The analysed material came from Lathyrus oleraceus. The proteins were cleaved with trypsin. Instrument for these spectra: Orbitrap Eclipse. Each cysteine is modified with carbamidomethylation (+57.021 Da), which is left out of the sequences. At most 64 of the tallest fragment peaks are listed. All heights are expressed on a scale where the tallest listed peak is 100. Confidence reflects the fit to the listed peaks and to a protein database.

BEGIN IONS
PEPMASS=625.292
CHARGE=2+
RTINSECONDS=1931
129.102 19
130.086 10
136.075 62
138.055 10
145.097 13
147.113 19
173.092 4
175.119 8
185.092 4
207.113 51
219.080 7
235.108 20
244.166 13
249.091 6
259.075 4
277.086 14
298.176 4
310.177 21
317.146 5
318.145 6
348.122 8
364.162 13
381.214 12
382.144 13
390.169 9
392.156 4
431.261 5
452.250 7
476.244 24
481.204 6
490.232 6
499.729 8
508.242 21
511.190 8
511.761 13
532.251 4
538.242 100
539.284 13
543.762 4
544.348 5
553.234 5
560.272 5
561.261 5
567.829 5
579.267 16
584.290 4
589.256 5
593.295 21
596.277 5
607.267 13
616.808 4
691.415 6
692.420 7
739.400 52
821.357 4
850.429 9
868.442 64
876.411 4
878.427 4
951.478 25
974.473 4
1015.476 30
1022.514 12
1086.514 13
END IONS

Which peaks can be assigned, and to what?
y1-H2O = 129.102; y1-NH3 = 130.086; immonium Y = 136.075; y1 = 147.113; a2 = 207.113; int. AM[Oxidation] = 219.080; b2 = 235.108; int. M[Oxidation]E-CO = 249.091; int. M[Oxidation]E-H2O = 259.075; int. M[Oxidation]E = 277.086; y2 = 310.177; int. SSAA = 317.146; b3-CH4SO = 318.145; int. AM[Oxidation]E = 348.122; y3 = 381.214; b3 = 382.144; int. M[Oxidation]EL = 390.169; y4 = 452.250; y9-CH4SO^2 = 476.244; y9-NH3^2 = 499.729; y9^2 = 508.242; b4 = 511.190; y10-CH4SO^2 = 511.761; y5 = 539.284; y10^2 = 543.762; b5-CH4SO = 560.272; parent-CH4SO^2 = 593.295; y7 = 739.400; y8-H2O = 850.429; y8 = 868.442; b9-CH4SO = 876.411; y9-CH4SO = 951.478; y9 = 1015.476; y10-CH4SO = 1022.514; y10 = 1086.514

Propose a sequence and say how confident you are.
YAM[Oxidation]ELSSAAYK 99%

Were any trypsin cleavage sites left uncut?
Zero missed sites.

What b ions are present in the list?
b2, b3 and b4.

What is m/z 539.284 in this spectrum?
The peak at m/z 539.284 is assigned to y5, which represents the last 5 residues (SAAYK), charge 1+.

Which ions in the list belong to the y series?
y1, y2, y3, y4, y5, y7, y8, y9 and y10.